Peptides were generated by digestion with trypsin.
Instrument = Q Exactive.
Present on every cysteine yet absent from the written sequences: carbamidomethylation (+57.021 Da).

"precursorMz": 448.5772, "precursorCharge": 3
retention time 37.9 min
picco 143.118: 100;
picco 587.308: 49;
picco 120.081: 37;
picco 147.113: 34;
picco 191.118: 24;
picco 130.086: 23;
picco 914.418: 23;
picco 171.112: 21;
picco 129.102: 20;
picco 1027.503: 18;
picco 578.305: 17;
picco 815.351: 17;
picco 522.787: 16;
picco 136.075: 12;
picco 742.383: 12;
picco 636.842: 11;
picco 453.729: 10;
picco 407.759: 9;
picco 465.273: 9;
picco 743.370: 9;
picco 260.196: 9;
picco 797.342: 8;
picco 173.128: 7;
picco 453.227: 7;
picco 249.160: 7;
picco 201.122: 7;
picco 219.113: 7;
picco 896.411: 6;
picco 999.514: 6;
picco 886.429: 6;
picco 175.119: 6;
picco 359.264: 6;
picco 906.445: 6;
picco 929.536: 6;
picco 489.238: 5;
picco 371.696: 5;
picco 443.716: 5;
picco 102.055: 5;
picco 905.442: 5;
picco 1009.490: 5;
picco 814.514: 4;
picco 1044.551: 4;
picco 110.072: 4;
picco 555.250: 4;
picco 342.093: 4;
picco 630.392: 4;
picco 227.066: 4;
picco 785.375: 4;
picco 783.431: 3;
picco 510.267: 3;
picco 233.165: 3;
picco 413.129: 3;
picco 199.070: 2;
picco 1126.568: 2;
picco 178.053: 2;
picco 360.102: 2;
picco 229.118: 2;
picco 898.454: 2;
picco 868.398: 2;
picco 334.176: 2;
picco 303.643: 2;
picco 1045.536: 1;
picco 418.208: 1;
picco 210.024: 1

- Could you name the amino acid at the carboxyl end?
  K = lysine.

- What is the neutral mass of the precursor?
  (m/z − 1.00728) × 3 = 1342.710 Da.

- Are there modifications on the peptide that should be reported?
  No reportable modification.

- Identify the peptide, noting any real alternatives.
  1) AVEDDAIRDVIK	99%

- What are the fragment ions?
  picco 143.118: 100 a_2;
picco 587.308: 49 y_10 2+;
picco 120.081: 37 n/a;
picco 147.113: 34 y_1;
picco 191.118: 24 n/a;
picco 130.086: 23 y_1-NH3;
picco 914.418: 23 n/a;
picco 171.112: 21 b_2;
picco 129.102: 20 y_1-H2O;
picco 1027.503: 18 n/a;
picco 578.305: 17 y_10-H2O 2+;
picco 815.351: 17 n/a;
picco 522.787: 16 y_9 2+;
picco 136.075: 12 n/a;
picco 742.383: 12 n/a;
picco 636.842: 11 y_11 2+;
picco 453.729: 10 n/a;
picco 407.759: 9 y_7 2+;
picco 465.273: 9 y_8 2+;
picco 743.370: 9 n/a;
picco 260.196: 9 y_2;
picco 797.342: 8 n/a;
picco 173.128: 7 n/a;
picco 453.227: 7 n/a;
picco 249.160: 7 n/a;
picco 201.122: 7 int(VE-CO);
picco 219.113: 7 n/a;
picco 896.411: 6 n/a;
picco 999.514: 6 n/a;
picco 886.429: 6 n/a;
picco 175.119: 6 n/a;
picco 359.264: 6 y_3;
picco 906.445: 6 n/a;
picco 929.536: 6 y_8;
picco 489.238: 5 n/a;
picco 371.696: 5 n/a;
picco 443.716: 5 n/a;
picco 102.055: 5 imm E;
picco 905.442: 5 n/a;
picco 1009.490: 5 n/a;
picco 814.514: 4 y_7;
picco 1044.551: 4 n/a;
picco 110.072: 4 n/a;
picco 555.250: 4 n/a;
picco 342.093: 4 int(EDD-H2O);
picco 630.392: 4 y_5;
picco 227.066: 4 n/a;
picco 785.375: 4 n/a;
picco 783.431: 3 n/a;
picco 510.267: 3 n/a;
picco 233.165: 3 n/a;
picco 413.129: 3 n/a;
picco 199.070: 2 n/a;
picco 1126.568: 2 n/a;
picco 178.053: 2 n/a;
picco 360.102: 2 int(EDD);
picco 229.118: 2 int(VE);
picco 898.454: 2 n/a;
picco 868.398: 2 n/a;
picco 334.176: 2 n/a;
picco 303.643: 2 n/a;
picco 1045.536: 1 n/a;
picco 418.208: 1 n/a;
picco 210.024: 1 n/a

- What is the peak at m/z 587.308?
  The peak at m/z 587.308 comes from y_10 2+, that is, the last 10 residues (EDDAIRDVIK), charge 2+.

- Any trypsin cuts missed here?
  Count: 1. Location: after R8.